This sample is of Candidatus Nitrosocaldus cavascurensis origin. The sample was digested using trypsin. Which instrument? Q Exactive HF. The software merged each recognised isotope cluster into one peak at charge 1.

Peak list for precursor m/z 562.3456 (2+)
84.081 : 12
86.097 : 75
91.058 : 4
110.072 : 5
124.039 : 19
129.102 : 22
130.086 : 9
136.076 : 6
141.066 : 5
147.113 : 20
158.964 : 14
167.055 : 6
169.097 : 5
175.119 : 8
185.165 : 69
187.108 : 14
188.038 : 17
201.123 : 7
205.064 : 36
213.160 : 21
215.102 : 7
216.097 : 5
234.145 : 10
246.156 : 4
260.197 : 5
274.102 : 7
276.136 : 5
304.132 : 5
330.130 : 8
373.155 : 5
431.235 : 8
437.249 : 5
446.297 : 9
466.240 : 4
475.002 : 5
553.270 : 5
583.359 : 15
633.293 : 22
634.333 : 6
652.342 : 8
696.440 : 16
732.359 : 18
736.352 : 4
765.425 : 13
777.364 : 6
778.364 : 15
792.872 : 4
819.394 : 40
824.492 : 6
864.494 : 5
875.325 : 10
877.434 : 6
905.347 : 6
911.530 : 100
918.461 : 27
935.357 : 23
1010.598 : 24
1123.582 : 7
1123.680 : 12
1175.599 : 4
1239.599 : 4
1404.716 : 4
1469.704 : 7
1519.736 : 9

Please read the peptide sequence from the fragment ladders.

Precursor at m/z 562.3456 and 2+, hence neutral mass 1122.677 Da.

The y-ion series, read from the C-terminus, with a start of 19.018 (water plus a proton):
y1 147.113: +128.095 = K
y2 260.197: +113.084 = L/I
y4 446.297: +186.100 = a gap, perhaps S + V
y5 583.359: +137.062 = H
y6 696.440: +113.081 = L/I
y7 824.492: +128.052 = Q
y8 911.530: +87.038 = S
y9 1010.598: +99.068 = V
MH+ - last y ion: 113.09 = L/I

b series | from N-terminus | start H+ (1.007):
b2 213.160: +212.153 = a gap, perhaps L/I + V
b? 765.425: +552.265 = a gap (residues unknown)
b? 864.494: +99.069 = V
What remains between the final b ion and the whole peptide (MH+, less water)? 241.18 = a gap, perhaps K + L/I

b 765.425 plus y 446.297 differs from the neutral mass plus two protons by 87.03 = S

The peptide comes out as IVSQLHSVLK, calculated mass 1122.676 Da. Note that the steps do not separate L from I.

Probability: 99%
What each peak is:
m/z 147.113: y1
m/z 260.197: y2
m/z 446.297: y4
m/z 583.359: y5
m/z 696.440: y6
m/z 824.492: y7
m/z 911.530: y8
m/z 1010.598: y9
m/z 213.160: b2
m/z 765.425: b7
m/z 864.494: b8
m/z 129.102: y1-H2O
m/z 130.086: y1-NH3
m/z 185.165: a2
m/z 1123.680: p
m/z 169.097: internal VS-H2O
m/z 187.108: internal VS
m/z 216.097: internal SQ
m/z 437.249: internal LHSV
m/z 466.240: internal SQLH
m/z 84.081: imm K-NH3
m/z 86.097: imm L/I
m/z 110.072: imm H